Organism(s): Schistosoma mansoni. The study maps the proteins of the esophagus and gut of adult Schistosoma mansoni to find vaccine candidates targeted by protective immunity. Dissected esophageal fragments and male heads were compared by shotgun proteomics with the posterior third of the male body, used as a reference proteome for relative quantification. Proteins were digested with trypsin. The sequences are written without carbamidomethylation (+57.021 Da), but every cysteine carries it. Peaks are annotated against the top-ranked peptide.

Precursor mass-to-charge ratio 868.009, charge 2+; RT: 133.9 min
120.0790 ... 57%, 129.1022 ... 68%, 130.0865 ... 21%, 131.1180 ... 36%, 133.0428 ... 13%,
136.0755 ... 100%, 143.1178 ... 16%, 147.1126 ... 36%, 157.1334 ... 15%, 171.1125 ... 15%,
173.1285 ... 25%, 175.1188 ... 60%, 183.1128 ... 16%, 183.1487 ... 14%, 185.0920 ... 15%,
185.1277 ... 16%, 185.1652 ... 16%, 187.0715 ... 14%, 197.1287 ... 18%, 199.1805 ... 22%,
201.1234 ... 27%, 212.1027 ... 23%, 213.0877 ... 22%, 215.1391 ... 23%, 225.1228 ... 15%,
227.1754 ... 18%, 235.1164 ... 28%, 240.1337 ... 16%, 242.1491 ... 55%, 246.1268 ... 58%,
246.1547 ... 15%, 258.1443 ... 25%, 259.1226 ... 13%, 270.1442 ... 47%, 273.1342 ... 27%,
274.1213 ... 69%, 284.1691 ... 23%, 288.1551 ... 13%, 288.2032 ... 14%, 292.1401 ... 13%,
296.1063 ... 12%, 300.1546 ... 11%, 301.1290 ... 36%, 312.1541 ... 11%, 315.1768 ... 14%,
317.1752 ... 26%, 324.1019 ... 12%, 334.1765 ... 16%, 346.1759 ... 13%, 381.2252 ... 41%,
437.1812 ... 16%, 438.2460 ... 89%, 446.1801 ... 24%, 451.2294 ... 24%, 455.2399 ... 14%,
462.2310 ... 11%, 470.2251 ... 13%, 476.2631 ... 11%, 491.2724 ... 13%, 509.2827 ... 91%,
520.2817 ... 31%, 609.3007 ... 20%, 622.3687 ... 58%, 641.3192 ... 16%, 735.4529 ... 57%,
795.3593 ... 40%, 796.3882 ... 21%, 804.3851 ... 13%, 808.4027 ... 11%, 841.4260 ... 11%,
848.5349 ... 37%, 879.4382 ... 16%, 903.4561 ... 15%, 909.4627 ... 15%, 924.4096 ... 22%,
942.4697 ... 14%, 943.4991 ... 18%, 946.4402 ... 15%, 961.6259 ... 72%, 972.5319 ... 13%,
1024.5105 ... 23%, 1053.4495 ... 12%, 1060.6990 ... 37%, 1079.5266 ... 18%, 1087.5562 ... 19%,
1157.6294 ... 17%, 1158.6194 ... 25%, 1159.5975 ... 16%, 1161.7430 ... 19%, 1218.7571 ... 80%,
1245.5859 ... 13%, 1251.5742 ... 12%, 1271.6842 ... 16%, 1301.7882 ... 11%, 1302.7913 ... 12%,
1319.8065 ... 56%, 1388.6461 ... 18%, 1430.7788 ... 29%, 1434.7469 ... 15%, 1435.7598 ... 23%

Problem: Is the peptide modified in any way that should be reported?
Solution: None to report.

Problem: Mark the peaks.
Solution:
147.11  y1 +K
284.17  y2 +H
381.23  y3 +P
438.25  y4 +G
509.28  y5 +A
622.37  y6 +L
735.45  y7 +L
848.53  y8 +I
961.63  y9 +L
1060.70  y10 +V
1161.74  y11 +T
1218.76  y12 +G
1319.81  y13 +T
288.16  b3 +SSI
129.10  y1-H2O
130.09  y1-NH3
1301.79  y13-H2O
1302.79  y13-NH3
270.14  b3-H2O
240.13  GTV-H2O internal
242.15  LAG internal
258.14  GTV internal
292.14  GPH internal

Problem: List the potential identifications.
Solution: SSIQTGTVLILLAGPHK, 0.99

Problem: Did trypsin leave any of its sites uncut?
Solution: No, none.

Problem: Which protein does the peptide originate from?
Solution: Large ribosomal subunit protein eL6 (G4VTG3), residues 89 to 105.

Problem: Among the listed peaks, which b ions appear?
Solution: b3.

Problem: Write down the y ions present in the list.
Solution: y1, y2, y3, y4, y5, y6, y7, y8, y9, y10, y11, y12 and y13.